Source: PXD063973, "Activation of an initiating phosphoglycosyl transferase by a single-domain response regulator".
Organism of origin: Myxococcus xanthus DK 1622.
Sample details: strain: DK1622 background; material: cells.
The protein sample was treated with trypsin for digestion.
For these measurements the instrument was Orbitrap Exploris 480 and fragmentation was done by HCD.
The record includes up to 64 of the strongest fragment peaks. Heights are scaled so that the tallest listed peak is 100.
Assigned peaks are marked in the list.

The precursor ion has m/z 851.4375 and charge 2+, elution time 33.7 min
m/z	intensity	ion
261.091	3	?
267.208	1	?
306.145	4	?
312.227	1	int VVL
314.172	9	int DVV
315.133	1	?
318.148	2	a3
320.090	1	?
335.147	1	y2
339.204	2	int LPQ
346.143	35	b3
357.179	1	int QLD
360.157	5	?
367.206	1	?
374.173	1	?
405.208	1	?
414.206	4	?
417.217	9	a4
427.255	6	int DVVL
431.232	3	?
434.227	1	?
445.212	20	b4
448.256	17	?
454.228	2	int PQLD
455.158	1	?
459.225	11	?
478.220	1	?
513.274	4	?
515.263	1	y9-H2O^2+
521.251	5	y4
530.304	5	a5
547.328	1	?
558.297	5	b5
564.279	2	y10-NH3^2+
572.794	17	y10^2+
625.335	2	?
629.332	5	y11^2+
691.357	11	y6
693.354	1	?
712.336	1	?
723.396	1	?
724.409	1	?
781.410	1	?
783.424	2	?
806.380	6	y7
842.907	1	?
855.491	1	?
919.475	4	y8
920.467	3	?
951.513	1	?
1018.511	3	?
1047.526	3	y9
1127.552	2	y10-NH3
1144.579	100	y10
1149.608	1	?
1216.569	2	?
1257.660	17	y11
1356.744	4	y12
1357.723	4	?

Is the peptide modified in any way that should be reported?
Affirmative: carbamidomethylation on C14.

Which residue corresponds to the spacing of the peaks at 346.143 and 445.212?
The match is valine (V): gap 99.069, residue mass 99.068.

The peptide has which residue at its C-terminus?
That is arginine (R).

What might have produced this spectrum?
1) MDVVLPQLDGISVC(+57.02)R (almost certain, 99%)

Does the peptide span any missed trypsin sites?
Zero missed sites.

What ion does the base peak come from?
That's y10 at m/z 1144.579, in other words the last 10 residues (PQLDGISVCR), charge 1+.